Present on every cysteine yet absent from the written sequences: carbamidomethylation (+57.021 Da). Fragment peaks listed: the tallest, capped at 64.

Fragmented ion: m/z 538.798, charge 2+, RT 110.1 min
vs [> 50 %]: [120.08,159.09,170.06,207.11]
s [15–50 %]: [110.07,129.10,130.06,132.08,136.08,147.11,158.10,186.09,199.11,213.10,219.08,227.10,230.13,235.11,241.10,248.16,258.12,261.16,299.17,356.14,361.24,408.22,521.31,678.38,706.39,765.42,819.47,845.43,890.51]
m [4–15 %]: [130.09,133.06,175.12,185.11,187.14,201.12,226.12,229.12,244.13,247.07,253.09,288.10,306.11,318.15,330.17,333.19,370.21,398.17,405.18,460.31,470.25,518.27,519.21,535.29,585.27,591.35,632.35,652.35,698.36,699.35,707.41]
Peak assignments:
y1	147.11
y2	261.16
y3	408.22
y4	521.31
y6	706.39
y7	819.47
y8	890.51
b2	258.12
y1-H2O	129.10
y1-NH3	130.09
y2-NH3	244.13
b6-NH3	652.35
a2	230.13
int. LGQ	299.17
int. ALGQ	370.21
imm F	120.08
imm W	159.09
Top hit: WALGQIFNK (0.99)
Formula: C52H77N13O12; Theoretical neutral mass: 1075.5815 Da; Intensity explained: 41%; Cleavages seen: 7 of 8; Neutral mass: 1075.581 Da; Stretches of unproven order: G4-Q5
Probably co-isolated: SFYPEEVSSMVLTK/3 at m/z 539.60, with b2 235.11, y2 248.16, y3 361.24, b3 398.17, y4 460.31, y5 591.35, y6 678.38, y7 765.42

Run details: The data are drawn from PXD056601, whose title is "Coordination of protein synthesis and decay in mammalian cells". The sample was obtained from Mus musculus. Digestion: trypsin. The fragmentation method was HCD, and the measurements were made on Orbitrap Exploris 480.